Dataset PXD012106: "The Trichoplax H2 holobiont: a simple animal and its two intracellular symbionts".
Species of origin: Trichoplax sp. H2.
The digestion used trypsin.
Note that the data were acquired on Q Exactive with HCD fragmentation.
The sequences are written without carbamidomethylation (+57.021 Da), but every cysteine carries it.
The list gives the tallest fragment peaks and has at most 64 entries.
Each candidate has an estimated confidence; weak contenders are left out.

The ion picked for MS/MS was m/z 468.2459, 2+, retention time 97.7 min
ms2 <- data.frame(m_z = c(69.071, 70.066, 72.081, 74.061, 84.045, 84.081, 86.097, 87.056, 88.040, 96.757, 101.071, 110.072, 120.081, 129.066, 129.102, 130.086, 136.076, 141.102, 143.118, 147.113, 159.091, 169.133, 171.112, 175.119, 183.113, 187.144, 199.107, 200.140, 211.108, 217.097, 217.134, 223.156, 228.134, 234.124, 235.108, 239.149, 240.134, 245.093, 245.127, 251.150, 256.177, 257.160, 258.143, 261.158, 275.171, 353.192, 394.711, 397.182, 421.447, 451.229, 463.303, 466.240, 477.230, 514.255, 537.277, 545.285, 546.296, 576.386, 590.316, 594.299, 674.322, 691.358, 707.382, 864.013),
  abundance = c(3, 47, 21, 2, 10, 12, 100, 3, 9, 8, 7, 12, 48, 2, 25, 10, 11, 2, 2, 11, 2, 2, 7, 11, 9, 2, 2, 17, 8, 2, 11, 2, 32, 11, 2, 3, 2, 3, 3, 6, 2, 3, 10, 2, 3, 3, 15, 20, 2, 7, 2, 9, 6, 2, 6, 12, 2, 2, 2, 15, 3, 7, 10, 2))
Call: FPTLSDQK
ID confidence: 0.99
Monoisotopic mass: 934.4760 Da; Error: +1.3 ppm; Explained intensity: 56%; From protein: Peptidase M20 domain-containing protein 2 (TRIADDRAFT_19407, B3RLE5); Residues: 309-316; Order not shown by the fragments: none
Ion assignments:
m/z 70.066: imm P
m/z 74.061: imm T
m/z 84.045: imm Q-NH3
m/z 84.081: imm K-NH3
m/z 86.097: imm L/I
m/z 88.040: imm D
m/z 101.071: imm Q
m/z 120.081: imm F
m/z 129.102: y1-H2O
m/z 130.086: y1-NH3
m/z 147.113: y1
m/z 171.112: internal PT-CO
m/z 199.107: internal PT
m/z 217.134: a2
m/z 245.127: b2
m/z 257.160: y2-H2O
m/z 258.143: y2-NH3
m/z 275.171: y2
m/z 394.711: y7^2
m/z 477.230: y4
m/z 546.296: b5
m/z 590.316: y5
m/z 691.358: y6